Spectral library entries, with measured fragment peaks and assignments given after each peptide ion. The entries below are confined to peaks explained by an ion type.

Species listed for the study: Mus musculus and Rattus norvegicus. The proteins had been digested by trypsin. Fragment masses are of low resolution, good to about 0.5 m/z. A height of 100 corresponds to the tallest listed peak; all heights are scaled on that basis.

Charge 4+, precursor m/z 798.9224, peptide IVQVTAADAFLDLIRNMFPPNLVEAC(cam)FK
587.94 100 y10++
654.35 2 y5+
683.38 2 b7+
814.33 11 b15++
871.35 36 b16++
936.75 18 b17++
994.45 10 y26+++
1010.30 19 b18++
1077.61 5 y9+
1078.55 3 y9+ isotope
1174.64 9 y10+
1470.88 2 b14+
Estimated probability: 0.99